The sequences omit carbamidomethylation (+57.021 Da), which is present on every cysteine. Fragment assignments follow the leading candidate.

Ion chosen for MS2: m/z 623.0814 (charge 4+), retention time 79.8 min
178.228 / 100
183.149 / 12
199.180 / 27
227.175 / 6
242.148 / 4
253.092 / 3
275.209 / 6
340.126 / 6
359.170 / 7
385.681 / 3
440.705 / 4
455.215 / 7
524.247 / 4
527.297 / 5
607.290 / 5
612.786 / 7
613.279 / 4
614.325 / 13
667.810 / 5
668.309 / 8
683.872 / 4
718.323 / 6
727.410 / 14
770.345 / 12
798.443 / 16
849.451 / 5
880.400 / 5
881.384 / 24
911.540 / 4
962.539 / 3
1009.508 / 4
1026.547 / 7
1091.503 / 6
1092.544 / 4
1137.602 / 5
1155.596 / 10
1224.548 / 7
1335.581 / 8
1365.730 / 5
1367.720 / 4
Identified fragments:
a2	199.180
b2	227.175
y2	275.209
internal SHD	340.126
internal PIED	455.215
y4	527.297
y5	614.325
y6	727.410
y7	798.443
y8	911.540
y9	1026.547
y10-H2O	1137.602
y10	1155.596
y12	1365.730
Interpretation: IIQPIGSHDYPIEDLALSHDKK
Est. probability: 90%
Modifications: none
Monoisotopic mass: 2488.2962 Da
Precursor mass error: +0.1 ppm
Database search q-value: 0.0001
Neutral mass: 2488.296 Da
Residues the ladder does not order: Q3-Y10, P11-I12, H19-D20

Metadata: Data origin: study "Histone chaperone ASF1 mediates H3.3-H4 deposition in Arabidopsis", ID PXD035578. The sample derives from Arabidopsis thaliana. Recorded for this sample: strain: Col-0; method: IP-MS, 140 min gradient, Orbitrap. Protein cleavage by trypsin. The fragments were produced by HCD.